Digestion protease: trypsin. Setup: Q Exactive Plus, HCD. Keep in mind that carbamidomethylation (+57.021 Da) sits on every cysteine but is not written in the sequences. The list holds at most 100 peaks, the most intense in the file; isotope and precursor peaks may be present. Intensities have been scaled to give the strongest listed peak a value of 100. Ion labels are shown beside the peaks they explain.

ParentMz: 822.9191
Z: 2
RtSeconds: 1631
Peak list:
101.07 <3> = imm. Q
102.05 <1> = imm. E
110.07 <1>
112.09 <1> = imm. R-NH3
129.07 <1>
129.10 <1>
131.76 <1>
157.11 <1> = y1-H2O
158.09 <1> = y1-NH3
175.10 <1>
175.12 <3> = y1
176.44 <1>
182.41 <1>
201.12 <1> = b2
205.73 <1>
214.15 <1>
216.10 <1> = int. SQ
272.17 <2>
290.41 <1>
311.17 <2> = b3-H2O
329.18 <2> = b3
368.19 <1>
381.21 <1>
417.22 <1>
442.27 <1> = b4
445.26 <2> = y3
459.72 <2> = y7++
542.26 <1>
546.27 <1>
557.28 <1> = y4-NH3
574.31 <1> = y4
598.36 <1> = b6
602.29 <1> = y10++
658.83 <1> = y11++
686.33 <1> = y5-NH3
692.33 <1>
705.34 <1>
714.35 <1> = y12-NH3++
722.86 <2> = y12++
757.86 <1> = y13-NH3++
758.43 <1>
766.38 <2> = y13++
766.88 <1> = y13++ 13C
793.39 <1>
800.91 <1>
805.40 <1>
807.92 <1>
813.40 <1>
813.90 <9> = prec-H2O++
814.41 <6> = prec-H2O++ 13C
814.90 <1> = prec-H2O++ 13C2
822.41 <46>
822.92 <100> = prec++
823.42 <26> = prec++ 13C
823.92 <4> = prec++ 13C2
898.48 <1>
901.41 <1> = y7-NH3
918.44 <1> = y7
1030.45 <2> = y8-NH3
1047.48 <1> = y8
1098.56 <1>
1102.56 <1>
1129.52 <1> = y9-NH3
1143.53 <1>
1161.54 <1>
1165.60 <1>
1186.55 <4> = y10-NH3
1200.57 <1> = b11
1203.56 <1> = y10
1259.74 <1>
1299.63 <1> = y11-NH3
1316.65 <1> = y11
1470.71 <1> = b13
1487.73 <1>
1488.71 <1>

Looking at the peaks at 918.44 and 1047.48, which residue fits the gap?
Gap of 129.04 observed, consistent with residue mass 129.04 for glutamate (E).

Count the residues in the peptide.
14 residues long.

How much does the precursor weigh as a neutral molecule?
It comes to 1643.824 Da, via (m/z − 1.00728) × 2.

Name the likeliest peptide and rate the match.
- LSQIGVENTEENRR (confident)

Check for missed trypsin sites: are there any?
1: after R13.